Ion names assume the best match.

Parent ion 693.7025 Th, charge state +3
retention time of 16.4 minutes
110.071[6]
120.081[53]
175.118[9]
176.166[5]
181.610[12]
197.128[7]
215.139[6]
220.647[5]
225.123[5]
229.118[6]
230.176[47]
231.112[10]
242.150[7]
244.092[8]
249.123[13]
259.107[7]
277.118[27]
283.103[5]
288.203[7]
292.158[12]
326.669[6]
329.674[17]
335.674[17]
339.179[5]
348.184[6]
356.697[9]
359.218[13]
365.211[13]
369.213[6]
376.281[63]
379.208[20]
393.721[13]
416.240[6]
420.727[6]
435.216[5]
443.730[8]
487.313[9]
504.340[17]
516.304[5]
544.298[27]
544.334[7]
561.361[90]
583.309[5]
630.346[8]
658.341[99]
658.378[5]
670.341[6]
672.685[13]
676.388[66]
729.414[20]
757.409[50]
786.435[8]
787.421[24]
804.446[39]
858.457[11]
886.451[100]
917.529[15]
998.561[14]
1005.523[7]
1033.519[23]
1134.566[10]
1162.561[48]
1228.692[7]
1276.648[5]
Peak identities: 376.281: y1 +K(tmt) | 504.340: y2 +Q | 561.361: y3 +G | 676.388: y4 +D | 804.446: y5 +Q | 917.529: y6 +I | 359.218: b1 +(tmt)-E | 416.240: b2 +G | 544.298: b3 +Q | 658.341: b4 +N | 757.409: b5 +V | 886.451: b6 +E | 1033.519: b7 +F | 1162.561: b8 +E | 487.313: y2-NH3 | 544.334: y3-NH3 | 658.378: y4-H2O | 786.435: y5-H2O | 787.421: y5-NH3 | 393.721: y5-H2O^2+ | 516.304: a3 | 630.346: a4 | 729.414: a5 | 858.457: a6 | 1005.523: a7 | 1134.566: a8 | 229.118: internal VE | 242.150: internal IQ | 244.092: internal QD | 249.123: internal EF-CO | 259.107: internal EF-H2O | 277.118: internal EF | 120.081: imm(F)
Best candidate: (tmt)-EGQNVEFEIQDGQK(tmt) (prob. 99%)
Backbone bonds with an ion: 13 of 13
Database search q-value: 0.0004
Species: Escherichia coli
Specificity: one end was not made by the enzyme

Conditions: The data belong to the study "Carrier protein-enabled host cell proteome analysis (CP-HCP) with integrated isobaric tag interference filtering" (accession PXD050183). Sample source (organism): Escherichia coli. The protein sample was treated with trypsin for digestion. Fragmentation: HCD; instrument: Orbitrap Fusion.